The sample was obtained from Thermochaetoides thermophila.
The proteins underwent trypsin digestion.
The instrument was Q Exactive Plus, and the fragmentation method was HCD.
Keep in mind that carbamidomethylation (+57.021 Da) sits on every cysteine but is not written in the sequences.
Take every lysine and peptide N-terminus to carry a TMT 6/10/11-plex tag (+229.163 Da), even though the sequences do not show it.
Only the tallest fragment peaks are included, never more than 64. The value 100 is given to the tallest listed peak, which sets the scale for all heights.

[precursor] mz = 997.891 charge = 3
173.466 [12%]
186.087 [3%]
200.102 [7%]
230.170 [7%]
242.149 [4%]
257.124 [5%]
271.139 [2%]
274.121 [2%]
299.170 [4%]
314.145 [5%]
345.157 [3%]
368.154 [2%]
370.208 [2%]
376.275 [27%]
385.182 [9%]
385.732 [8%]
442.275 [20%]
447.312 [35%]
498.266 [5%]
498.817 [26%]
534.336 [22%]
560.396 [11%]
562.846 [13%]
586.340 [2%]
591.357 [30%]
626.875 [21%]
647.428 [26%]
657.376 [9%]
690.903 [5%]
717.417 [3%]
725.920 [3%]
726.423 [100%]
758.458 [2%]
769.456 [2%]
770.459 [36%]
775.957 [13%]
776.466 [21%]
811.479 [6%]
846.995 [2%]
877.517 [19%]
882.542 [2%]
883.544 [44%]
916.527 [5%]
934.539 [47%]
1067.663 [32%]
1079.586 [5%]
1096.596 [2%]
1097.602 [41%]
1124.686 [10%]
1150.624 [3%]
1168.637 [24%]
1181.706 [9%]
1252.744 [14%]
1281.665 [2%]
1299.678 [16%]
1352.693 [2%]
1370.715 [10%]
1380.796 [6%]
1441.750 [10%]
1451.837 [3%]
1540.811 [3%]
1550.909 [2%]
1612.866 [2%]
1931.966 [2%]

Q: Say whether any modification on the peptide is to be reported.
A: Modifications to report: none.

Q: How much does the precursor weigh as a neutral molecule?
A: Taking the proton mass 1.00728 off the m/z and then multiplying by 3 gives 2990.651 Da.

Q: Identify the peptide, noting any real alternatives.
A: VGAEAIILAGGAQAVAAMAYGTESIAK (99%)

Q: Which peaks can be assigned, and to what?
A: int. AGG at 186.087, int. AQ at 200.102, cleaved tag at 230.170, int. LAG at 242.149, int. GAQ at 257.124, int. AQA at 271.139, int. AAM at 274.121, int. QAV at 299.170, int. GGAQ at 314.145, int. AAMA at 345.157, int. AQAV at 370.208, y1 at 376.275, y2 at 447.312, y3 at 560.396, b4 at 586.340, y4 at 647.428, b5 at 657.376, y5-H2O at 758.458, b6 at 770.459, y5 at 776.466, y6 at 877.517, b7 at 883.544, y7-H2O at 916.527, y7 at 934.539, b9 at 1067.663, y8-H2O at 1079.586, y8 at 1097.602, b10 at 1124.686, y9-H2O at 1150.624, y9 at 1168.637, b11 at 1181.706, b12 at 1252.744, y10-H2O at 1281.665, y10 at 1299.678, y11-H2O at 1352.693, y11 at 1370.715, b13 at 1380.796, y12 at 1441.750, b14 at 1451.837, y13 at 1540.811, b15 at 1550.909